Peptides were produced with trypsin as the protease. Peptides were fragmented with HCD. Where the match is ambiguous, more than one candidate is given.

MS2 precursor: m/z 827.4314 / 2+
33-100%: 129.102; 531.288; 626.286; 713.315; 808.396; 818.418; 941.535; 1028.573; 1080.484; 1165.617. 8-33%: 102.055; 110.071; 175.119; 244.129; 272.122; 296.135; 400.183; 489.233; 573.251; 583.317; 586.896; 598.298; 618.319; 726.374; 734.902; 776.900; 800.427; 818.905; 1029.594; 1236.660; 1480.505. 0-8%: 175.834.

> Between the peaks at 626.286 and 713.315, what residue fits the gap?
The gap comes to 87.029. The residue that fits is serine (S), residue mass 87.032.

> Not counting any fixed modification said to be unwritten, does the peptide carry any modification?
The answer is no.

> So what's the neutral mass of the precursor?
1652.848 Da. Working: subtract the proton mass 1.00728 from the m/z, then multiply by 2.

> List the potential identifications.
TTSQAHSLPLSPASTR
Reliability: 99%

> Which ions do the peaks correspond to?
  175.119 y1
  531.288 y5
  618.319 y6
  941.535 y9
  1028.573 y10
  1165.617 y11
  583.317 y11 2+
  1236.660 y12
  726.374 y14 2+
  776.900 y15 2+
  489.233 b5
  626.286 b6
  713.315 b7
  272.122 b3-H2O
  400.183 b4-H2O
  808.396 b8-H2O
  818.418 prec-H2O 2+
  818.905 prec-NH3 2+
  296.135 AHS internal
  110.071 imm(H)